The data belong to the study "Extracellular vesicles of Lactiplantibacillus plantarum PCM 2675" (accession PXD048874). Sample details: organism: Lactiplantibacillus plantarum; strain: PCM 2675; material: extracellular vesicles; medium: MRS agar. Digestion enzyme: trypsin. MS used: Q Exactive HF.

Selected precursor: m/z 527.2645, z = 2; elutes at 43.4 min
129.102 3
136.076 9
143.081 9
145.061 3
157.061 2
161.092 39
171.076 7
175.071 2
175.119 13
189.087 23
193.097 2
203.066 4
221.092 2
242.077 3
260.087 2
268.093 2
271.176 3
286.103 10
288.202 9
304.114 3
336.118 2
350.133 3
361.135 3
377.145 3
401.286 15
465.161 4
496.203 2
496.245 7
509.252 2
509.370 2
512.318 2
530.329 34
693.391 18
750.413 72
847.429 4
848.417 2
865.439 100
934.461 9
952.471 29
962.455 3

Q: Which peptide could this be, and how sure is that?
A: TSN[Deamidated]GYEIIR (99%)

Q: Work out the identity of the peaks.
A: 175.12 y1 | 288.20 y2 | 401.29 y3 | 530.33 y4 | 693.39 y5 | 750.41 y6 | 865.44 y7 | 952.47 y8 | 189.09 b2 | 304.11 b3 | 361.14 b4 | 271.18 y2-NH3 | 512.32 y4-H2O | 847.43 y7-H2O | 848.42 y7-NH3 | 934.46 y8-H2O | 171.08 b2-H2O | 286.10 b3-H2O | 161.09 a2 | 175.07 SN[Deamidated]-CO internal | 193.10 GY-CO internal | 203.07 SN[Deamidated] internal | 221.09 GY internal | 242.08 SN[Deamidated]G-H2O internal | 260.09 SN[Deamidated]G internal | 336.12 N[Deamidated]GY internal | 350.13 GYE internal | 465.16 N[Deamidated]GYE internal | 136.08 imm. Y

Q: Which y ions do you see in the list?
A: y1, y2, y3, y4, y5, y6, y7 and y8.